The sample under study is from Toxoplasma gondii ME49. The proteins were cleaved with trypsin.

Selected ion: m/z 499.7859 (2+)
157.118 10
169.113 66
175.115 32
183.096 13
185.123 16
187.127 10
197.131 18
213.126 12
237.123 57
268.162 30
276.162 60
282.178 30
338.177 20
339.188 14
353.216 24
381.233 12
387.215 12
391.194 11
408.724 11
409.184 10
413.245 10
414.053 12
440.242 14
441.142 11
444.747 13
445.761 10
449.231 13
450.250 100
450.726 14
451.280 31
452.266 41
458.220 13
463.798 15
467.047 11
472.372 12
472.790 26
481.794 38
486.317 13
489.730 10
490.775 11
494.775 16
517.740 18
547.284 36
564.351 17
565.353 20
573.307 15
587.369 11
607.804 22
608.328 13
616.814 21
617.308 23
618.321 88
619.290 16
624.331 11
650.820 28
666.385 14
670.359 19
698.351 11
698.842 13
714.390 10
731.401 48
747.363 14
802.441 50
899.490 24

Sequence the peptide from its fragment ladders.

The neutral mass is 997.557 Da for the 2+ precursor at m/z 499.7859.

Here is the y series, read from the C-terminus and starting from water plus a proton (19.018):
y2 276.162: +257.144 = a gap (could be E + K, or R + T, in either order)
y3 391.194: +115.032 = D
y? 547.284: +156.090 = a gap (could be R, or G + V, in either order)
y? 618.321: +71.037 = A
y? 731.401: +113.080 = L/I
y? 802.441: +71.040 = A
y? 899.490: +97.049 = P
What is left from the last y ion to MH+: 99.07 = V

b series (read from the N-terminus; start 1.007, a proton):
b2 197.131: +196.124 = a gap (could be P + V, in either order)
b3 268.162: +71.031 = A

Putting the steps together: VPALA{156.090}D{257.144}. This is not a full sequence. I and L are not distinguished.

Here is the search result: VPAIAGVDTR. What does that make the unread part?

156.090: GV, 156.090 by calculation
257.144: TR, 257.149 by calculation
Calculated mass 997.556 Da; observed 997.557 Da.

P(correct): 0.99
Marked peaks: {"b2": 197.131, "b3": 268.162, "y2": 276.162, "internal-PAIA": 353.216, "y3": 391.194, "y9²⁺": 450.250, "prec-H2O²⁺": 490.775, "y5": 547.284, "y6": 618.321, "y7-NH3": 714.390, "y7": 731.401, "y8": 802.441, "y9": 899.490}